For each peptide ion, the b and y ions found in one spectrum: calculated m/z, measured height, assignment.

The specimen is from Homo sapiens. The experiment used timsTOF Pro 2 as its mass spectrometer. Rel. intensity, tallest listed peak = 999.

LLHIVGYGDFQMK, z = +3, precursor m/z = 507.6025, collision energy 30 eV
364.234	999	b(3)
406.212	354	y(3)
477.318	767	b(4)
553.280	201	y(4)
633.408	283	b(6)
668.307	334	y(5)
725.329	539	y(6)
853.493	444	b(8)
888.392	311	y(7)
945.413	252	y(8)
1044.482	271	y(9)
1157.566	275	y(10)

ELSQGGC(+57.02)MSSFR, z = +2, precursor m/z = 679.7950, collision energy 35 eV
409.219	469	y(3)
496.251	999	y(4)
515.246	324	b(5)
627.292	682	y(5)
787.323	379	y(6)
844.344	599	y(7)
901.365	820	y(8)
1029.424	958	y(9)
1116.456	386	y(10)

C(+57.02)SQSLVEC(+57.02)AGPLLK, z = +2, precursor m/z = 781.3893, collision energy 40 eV
376.129	939	b(3)
463.161	741	b(4)
470.334	721	y(4)
527.355	576	y(5)
576.245	655	b(5)
758.423	893	y(7)
887.466	635	y(8)
986.534	999	y(9)
1186.650	199	y(11)

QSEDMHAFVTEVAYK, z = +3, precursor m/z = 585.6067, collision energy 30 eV
310.176	836	y(2)
345.140	132	b(3)
381.213	930	y(3)
480.282	861	y(4)
609.324	622	y(5)
648.326	961	y(11) 2+
705.840	616	y(12) 2+
710.372	999	y(6)
728.267	659	b(6)
770.361	760	y(13) 2+
799.304	572	b(7)
804.854	949	b(14) 2+
809.440	214	y(7)
813.877	421	y(14) 2+
956.509	484	y(8)
1027.546	502	y(9)
1164.605	314	y(10)

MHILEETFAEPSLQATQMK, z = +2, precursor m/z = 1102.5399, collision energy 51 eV
269.107	938	b(2)
382.191	999	b(3)
495.275	359	b(4)
578.297	833	y(5)
624.317	754	b(5)
753.360	596	b(6)
854.408	639	b(7)
1001.476	421	b(8)
1003.524	570	y(9)
1072.513	666	b(9)
1201.556	666	b(10)
1203.604	447	y(11)

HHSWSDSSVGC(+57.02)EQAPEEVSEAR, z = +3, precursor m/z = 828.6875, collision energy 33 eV
419.167	50	b(7) 2+
458.722	728	y(8) 2+
462.231	353	y(4)
494.241	457	y(9) 2+
548.236	258	b(4)
561.299	348	y(5)
690.342	597	y(6)
731.317	244	y(13) 2+
749.294	664	b(13) 2+
750.295	371	b(6)
780.852	258	y(14) 2+
784.813	999	b(14) 2+
867.884	791	y(16) 2+
916.437	448	y(8)
987.474	678	y(9)
1011.916	339	b(18) 2+
1023.428	280	b(9)
1055.432	176	b(19) 2+
1080.449	212	b(10)
1115.533	127	y(10)
1240.480	90	b(11)
1244.575	280	y(11)
1461.627	348	y(13)
1497.581	335	b(13)
1568.618	181	b(14)

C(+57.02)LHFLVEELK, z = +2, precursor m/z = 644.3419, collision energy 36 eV
411.181	999	b(3)
518.282	793	y(4)
558.249	713	b(4)
617.350	779	y(5)
671.333	808	b(5)
730.435	463	y(6)
770.402	433	b(6)
877.503	514	y(7)
899.444	646	b(7)
1014.562	404	y(8)
1028.487	375	b(8)

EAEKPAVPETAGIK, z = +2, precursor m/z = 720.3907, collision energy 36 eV
317.218	490	y(3)
330.130	583	b(3)
388.255	305	y(4)
458.225	402	b(4)
489.303	476	y(5)
555.277	319	b(5)
618.346	578	y(6)
626.314	564	b(6)
715.398	365	y(7)
725.383	597	b(7)
814.467	389	y(8)
822.436	185	b(8)
885.504	486	y(9)
951.478	204	b(9)
982.557	999	y(10)
1110.652	426	y(11)
1180.584	287	b(12)
1293.668	204	b(13)

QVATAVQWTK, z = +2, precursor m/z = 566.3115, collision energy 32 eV
299.171	496	b(3)
434.240	555	y(3)
471.256	764	b(5)
562.298	999	y(4)
661.367	418	y(5)
732.404	973	y(6)
833.452	118	y(7)
904.489	509	y(8)

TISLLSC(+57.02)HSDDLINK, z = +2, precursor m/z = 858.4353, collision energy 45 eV
487.324	545	y(4)
528.339	822	b(5)
602.351	999	y(5)
717.378	588	y(6)
912.461	446	b(8)
1114.520	411	b(10)
1188.531	588	y(10)
1229.547	652	b(11)
1301.615	439	y(11)
1342.631	276	b(12)

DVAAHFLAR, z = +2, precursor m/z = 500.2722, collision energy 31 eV
286.140	775	b(3)
357.177	716	b(4)
494.236	626	b(5)
506.309	634	y(4)
641.304	999	b(6)
643.367	358	y(5)
714.405	798	y(6)
754.388	858	b(7)
785.442	395	y(7)

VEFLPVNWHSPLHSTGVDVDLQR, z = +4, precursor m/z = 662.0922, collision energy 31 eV
416.262	780	y(3)
630.357	651	y(5)
745.384	561	y(6)
762.394	651	y(14) 2+
822.420	999	b(14) 2+
830.924	760	y(15) 2+
844.452	574	y(7)
901.455	522	b(16) 2+
923.963	741	y(16) 2+
980.985	664	y(17) 2+
1002.521	290	y(9)
1079.045	651	y(19) 2+

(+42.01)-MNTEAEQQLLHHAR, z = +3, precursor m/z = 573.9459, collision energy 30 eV
383.215	360	y(3)
520.274	823	y(4)
566.305	698	y(9) 2+
746.442	639	y(6)
874.501	999	y(7)
1002.559	764	y(8)

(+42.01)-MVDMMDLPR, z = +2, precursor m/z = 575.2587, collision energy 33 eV
385.256	999	y(3)
500.283	440	y(4)
631.323	485	y(5)
762.364	827	y(6)
877.391	820	y(7)
976.459	373	y(8)